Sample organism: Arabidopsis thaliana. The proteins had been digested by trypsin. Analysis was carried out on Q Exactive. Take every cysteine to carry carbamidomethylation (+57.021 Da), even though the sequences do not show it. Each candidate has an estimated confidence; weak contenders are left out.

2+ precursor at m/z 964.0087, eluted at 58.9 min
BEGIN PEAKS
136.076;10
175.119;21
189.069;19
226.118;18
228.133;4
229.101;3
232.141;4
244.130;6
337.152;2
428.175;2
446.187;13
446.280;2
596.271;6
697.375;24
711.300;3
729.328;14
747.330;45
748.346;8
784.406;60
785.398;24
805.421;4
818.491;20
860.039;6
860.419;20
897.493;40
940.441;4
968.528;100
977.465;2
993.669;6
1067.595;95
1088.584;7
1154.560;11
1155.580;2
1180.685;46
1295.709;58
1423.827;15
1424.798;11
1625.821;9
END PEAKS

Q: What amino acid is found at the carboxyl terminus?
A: R, that is, arginine.

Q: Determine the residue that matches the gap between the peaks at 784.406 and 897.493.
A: Delta = 113.087; match: leucine or isoleucine (L/I) (residue mass 113.084).

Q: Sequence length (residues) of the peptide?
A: It has 19 residues.

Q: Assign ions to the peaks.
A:
| m/z | ion |
|---|---|
| 175.119 | y1 +R |
| 232.141 | y2 +G |
| 697.375 | y7 |
| 784.406 | y8 +S |
| 897.493 | y9 +L |
| 968.528 | y10 +A |
| 1067.595 | y11 +V |
| 1180.685 | y12 +I |
| 1295.709 | y13 +D |
| 189.069 | b2 +MG |
| 747.330 | b7 |
| 860.419 | b8 +I |
| 729.328 | b7-H2O |
| 244.130 | internal DK |
| 446.187 | internal SDKD |

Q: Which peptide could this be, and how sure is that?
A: MGLSDKDIVALSGGHTLGR 0.99

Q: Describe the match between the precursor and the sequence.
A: Referenced to the computed m/z of 964.0069, the error is +1.8 ppm.